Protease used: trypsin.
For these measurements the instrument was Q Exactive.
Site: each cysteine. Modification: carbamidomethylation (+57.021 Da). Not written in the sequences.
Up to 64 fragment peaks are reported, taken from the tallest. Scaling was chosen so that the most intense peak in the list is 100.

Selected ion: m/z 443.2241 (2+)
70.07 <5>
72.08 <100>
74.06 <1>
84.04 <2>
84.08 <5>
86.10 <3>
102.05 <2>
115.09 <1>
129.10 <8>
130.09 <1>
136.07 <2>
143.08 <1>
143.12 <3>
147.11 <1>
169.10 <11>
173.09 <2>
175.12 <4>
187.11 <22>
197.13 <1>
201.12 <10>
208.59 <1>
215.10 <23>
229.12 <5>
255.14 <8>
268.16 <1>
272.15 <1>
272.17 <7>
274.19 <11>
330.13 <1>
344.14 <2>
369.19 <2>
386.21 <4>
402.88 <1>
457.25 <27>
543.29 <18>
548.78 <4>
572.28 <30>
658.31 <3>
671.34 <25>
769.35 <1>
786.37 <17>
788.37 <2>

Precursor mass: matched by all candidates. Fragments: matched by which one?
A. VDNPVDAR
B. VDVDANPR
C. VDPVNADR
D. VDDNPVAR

VDVDANPR, listed as B. b and y ions with a match: 4 for A, 8 for B, 4 for C and 5 for D.

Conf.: confident, 99%
Assignments: 70.07: Imm-P, 72.08: Imm-V, 175.12: y1, 187.11: a2, 215.10: b2, 255.14: y2-NH3, 272.17: y2, 330.13: int DVD, 369.19: y3-NH3, 386.21: y3, 457.25: y4, 572.28: y5, 671.34: y6, 769.35: y7-NH3, 786.37: y7